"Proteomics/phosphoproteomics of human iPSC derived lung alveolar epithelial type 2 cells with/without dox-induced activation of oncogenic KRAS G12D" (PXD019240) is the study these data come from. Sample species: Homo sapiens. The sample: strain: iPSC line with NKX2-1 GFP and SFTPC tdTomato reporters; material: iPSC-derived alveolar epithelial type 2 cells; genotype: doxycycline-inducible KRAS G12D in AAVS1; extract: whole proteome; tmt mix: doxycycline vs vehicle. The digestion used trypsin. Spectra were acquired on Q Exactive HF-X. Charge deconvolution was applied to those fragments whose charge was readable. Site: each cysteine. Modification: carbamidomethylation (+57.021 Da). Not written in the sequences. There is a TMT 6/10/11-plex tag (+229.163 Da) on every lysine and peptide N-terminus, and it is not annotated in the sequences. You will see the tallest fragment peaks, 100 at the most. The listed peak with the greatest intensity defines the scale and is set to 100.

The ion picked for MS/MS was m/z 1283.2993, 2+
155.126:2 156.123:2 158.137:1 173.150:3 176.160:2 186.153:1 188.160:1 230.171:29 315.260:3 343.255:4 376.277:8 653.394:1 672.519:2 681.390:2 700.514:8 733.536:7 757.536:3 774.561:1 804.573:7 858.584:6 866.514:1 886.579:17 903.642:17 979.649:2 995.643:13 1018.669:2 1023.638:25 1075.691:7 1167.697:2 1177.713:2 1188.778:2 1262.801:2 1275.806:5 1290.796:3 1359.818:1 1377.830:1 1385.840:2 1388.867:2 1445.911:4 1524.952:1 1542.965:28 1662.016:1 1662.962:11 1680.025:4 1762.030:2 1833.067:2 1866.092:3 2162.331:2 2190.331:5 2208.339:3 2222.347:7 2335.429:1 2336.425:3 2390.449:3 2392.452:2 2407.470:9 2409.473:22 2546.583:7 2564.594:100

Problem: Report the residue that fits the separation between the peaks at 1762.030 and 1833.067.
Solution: The spacing comes out at 71.037. That corresponds to alanine (A), residue mass 71.037.

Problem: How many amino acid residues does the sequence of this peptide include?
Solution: Residues: 16.

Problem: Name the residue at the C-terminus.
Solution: That is lysine (K).

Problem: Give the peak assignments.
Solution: 376.277 (y1 +K) | 733.536 (y2 +K) | 804.573 (y3 +A) | 903.642 (y4 +V) | 1018.669 (y5 +D) | 1075.691 (y6 +G) | 1188.778 (y7 +I) | 1275.806 (y8 +S) | 1445.911 (y10 +GL) | 1542.965 (y11 +P) | 1680.025 (y12 +H) | 1866.092 (y14 +GE) | 343.255 (b1 +I) | 700.514 (b2 +K) | 757.536 (b3 +G) | 886.579 (b4 +E) | 1023.638 (b5 +H) | 1177.713 (b7 +PG) | 1290.796 (b8 +L) | 1377.830 (b9 +S) | 1662.962 (b12 +IGD) | 1762.030 (b13 +V) | 1833.067 (b14 +A) | 2190.331 (b15 +K) | 1524.952 (y11-H2O) | 1662.016 (y12-H2O) | 1359.818 (b9-H2O) | 315.260 (a1) | 672.519 (a2) | 858.584 (a4) | 995.643 (a5) | 1262.801 (a8) | 2162.331 (a15) | 681.390 (KGEH internal) | 230.171 (intact tag)

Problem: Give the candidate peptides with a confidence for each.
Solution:
  IKGEHPGLSIGDVAKK: 0.99

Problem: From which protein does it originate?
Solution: High mobility group protein B1 (HMGB1, P09429), residues 113 to 128; number of other genes with the same peptide: 1.

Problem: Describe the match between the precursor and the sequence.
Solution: Since the calculated m/z is 1283.2985, the error works out to +0.6 ppm.

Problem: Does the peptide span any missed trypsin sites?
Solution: The number of missed sites is 2: after K2 and K15.